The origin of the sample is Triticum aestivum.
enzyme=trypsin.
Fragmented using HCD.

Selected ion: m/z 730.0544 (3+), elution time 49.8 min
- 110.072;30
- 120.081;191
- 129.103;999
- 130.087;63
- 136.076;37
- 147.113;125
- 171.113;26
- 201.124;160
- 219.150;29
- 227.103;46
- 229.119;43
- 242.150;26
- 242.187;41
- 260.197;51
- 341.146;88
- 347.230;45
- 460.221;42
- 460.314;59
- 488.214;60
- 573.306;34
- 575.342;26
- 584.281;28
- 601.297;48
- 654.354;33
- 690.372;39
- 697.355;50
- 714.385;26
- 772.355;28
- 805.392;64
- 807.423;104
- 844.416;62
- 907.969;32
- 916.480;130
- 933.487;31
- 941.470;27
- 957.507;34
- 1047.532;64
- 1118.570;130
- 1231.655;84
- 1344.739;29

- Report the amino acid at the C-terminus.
  Lysine, symbol K.

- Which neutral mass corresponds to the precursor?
  Subtract 1.00728 from the m/z and multiply the result by 3: 2187.141 Da.

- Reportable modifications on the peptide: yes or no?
  None to report.

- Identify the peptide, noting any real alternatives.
  DLKPENFLLANKDDDLSLK
ID confidence: very strong, 99%

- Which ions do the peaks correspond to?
  120.081: imm F, 129.103: y1-H2O, 130.087: y1-NH3, 147.113: y1, 201.124: a2, 227.103: PE internal, 229.119: b2, 242.187: y2-H2O, 260.197: y2, 341.146: PEN internal, 347.230: y3, 460.314: y4, 488.214: PENF internal, 575.342: y5, 601.297: PENFL internal, 690.372: y6, 697.355: b6, 714.385: PENFLL internal, 805.392: y7, 807.423: b14^2+, 844.416: b7, 907.969: y16-NH3^2+, 916.480: y16^2+, 933.487: y8, 957.507: b8, 1047.532: y9, 1118.570: y10, 1231.655: y11, 1344.739: y12

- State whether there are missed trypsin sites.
  1 in total, after K12.

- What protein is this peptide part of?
  non-specific serine/threonine protein kinase (LOC123046692, A0A3B6CCT4), residues 220 to 238 (other genes whose proteins hold it: 4).

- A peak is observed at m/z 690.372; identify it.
  Assignment for m/z 690.372: y6, i.e. the last 6 residues (DDLSLK), charge 1+.